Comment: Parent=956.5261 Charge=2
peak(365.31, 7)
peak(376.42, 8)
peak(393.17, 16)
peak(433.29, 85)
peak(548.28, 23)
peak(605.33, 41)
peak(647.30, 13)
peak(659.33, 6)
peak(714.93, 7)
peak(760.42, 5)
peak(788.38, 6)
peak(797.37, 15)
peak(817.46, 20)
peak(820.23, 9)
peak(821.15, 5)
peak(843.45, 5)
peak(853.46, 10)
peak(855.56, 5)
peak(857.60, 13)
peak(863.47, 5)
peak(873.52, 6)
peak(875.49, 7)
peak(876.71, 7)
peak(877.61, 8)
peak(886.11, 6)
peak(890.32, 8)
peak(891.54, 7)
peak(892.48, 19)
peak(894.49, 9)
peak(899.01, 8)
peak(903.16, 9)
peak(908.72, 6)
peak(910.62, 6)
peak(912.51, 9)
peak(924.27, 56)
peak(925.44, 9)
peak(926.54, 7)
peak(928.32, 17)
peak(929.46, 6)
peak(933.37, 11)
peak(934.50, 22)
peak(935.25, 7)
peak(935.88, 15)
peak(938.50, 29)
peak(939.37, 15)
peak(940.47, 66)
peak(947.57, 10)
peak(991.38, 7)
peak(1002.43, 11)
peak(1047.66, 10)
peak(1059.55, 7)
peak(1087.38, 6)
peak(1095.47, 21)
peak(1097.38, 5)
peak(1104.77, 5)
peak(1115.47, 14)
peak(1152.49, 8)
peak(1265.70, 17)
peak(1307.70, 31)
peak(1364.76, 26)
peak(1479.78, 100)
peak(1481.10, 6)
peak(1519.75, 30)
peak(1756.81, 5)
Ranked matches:
1. (tmt)-YPDTFLEGIVN(deam)GK(tmt) (99%)
Chemical formula: C83[13C]8H140N16[15N]2O26; Bonds covered: 9 of 12; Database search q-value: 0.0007; From protein: BTB/POZ domain-containing protein KCTD4 (Kctd4, Q9D7X1); Protein's organism: Mus musculus; Neutral mass: 1911.038 Da
Peak assignments: 1479.78 -> b11; 433.29 -> y2; 605.33 -> b3; 1307.70 -> y10; 1519.75 -> y12; 938.50 -> a6; 1364.76 -> b10; 548.28 -> y3; 1095.47 -> b7; 817.46 -> y6; 1265.70 -> b9; 393.17 -> b1; 647.30 -> y4; 853.46 -> b5; 947.57 -> prec-H2O 2+; 376.42 -> y1; 1152.49 -> b8; 365.31 -> a1; 1059.55 -> y8; 760.42 -> y5

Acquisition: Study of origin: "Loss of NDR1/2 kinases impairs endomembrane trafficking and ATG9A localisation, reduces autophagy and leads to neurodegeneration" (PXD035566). The biological material was derived from Mus musculus. Sample details: strain: C57BL/6J background; material: hippocampus; time: postnatal day 20; extract: total proteome (phospho-enrichment flow-through), high-pH reversed-phase fraction; tmt mix: 5 control and 5 Ndr1/2 double knockout hippocampi; fraction: high-pH fraction 4. Protease: trypsin. The fragmentation method was CID, and the measurements were made on Orbitrap Eclipse. MS2 resolution: low (0.5 m/z tolerance).